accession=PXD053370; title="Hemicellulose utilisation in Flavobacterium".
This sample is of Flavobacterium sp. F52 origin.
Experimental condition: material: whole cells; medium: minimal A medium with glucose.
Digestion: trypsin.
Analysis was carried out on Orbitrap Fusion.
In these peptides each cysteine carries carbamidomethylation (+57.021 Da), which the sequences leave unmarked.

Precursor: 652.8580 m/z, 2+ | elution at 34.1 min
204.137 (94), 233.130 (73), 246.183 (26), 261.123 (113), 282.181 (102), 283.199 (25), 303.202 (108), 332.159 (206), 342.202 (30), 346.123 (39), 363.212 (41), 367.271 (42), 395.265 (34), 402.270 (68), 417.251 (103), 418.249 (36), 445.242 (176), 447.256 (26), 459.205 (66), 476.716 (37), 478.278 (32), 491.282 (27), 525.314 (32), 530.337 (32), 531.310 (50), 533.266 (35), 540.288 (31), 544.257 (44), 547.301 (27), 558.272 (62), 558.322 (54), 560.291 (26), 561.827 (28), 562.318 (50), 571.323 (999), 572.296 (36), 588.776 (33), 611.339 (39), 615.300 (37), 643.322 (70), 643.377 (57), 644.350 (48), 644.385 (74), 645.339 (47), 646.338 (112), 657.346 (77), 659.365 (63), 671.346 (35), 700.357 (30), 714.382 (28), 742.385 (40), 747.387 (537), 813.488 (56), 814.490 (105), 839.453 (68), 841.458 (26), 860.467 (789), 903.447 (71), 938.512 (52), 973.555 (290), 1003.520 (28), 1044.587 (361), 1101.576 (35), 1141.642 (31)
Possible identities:
#1 YPAILTDEVVGK: firm
Monoisotopic mass: 1303.7024 Da | Error: -0.7 ppm | Intensity explained: 74% | Backbone bonds with an ion: 10 of 11 | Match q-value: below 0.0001 | From protein: Methionine synthase (NU08_1110, A0A444W3J4) | Position in protein: 627-638 | Neutral mass: 1303.701 Da
Matched peaks:
  204.137 y2
  233.130 a2
  261.123 b2
  282.181 internal PAI
  303.202 y3
  332.159 b3
  346.123 internal TDE
  395.265 internal PAIL
  402.270 y4
  445.242 b4
  459.205 internal LTDE
  478.278 y9-H2O++
  531.310 y5
  558.322 b5
  562.318 y11-H2O++
  571.323 y11++
  611.339 internal PAILTD
  644.350 precursor-NH3++
  646.338 y6
  659.365 b6
  747.387 y7
  860.467 y8
  903.447 b8
  973.555 y9
  1044.587 y10
  1101.576 b10
  1141.642 y11